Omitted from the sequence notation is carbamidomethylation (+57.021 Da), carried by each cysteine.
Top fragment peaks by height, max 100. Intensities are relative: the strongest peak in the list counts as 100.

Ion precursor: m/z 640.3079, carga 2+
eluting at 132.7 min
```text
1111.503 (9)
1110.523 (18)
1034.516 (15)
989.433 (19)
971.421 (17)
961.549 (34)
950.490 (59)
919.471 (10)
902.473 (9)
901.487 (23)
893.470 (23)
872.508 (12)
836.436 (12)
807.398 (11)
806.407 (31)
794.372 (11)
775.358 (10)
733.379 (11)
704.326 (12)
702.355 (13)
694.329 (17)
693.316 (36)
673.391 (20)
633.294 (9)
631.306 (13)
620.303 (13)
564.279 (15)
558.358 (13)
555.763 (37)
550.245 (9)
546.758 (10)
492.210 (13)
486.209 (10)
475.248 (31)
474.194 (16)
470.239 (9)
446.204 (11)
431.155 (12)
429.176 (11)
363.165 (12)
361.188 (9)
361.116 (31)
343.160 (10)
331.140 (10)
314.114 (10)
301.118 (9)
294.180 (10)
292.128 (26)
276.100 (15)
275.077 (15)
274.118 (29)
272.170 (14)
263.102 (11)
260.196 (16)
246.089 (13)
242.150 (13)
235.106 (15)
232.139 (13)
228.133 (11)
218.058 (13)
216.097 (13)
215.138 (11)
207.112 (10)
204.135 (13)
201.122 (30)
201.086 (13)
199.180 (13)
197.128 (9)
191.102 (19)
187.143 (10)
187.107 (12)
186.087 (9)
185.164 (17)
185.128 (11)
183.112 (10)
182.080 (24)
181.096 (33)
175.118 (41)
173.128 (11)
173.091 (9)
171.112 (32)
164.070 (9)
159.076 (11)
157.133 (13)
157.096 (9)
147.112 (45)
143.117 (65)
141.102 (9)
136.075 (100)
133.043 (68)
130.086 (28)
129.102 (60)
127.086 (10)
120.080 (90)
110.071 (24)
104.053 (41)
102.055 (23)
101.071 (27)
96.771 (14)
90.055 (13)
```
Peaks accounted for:
102.055: immonium E
104.053: immonium M
129.102: y1-H2O
130.086: y1-NH3
133.043: immonium C(cam)
147.112: y1
246.089: b2
260.196: y2
361.116: b3
446.204: a4
474.194: b4
564.279: y5
693.316: y6
806.407: y7
1034.516: y9
Shortlist:
  MNDLIEGCSLK	0.90
Theoretical neutral mass: 1278.5948 Da
Mass error: +5.0 ppm

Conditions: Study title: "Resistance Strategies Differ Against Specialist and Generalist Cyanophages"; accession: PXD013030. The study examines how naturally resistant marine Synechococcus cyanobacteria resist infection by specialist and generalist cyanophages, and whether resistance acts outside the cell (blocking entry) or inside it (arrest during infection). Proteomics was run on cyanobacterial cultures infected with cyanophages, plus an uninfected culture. Conditions of this sample: organism: Synechococcus; treatment: cyanophage infection. The protein sample was treated with trypsin for digestion. Instrument = Q Exactive; fragmentation = HCD.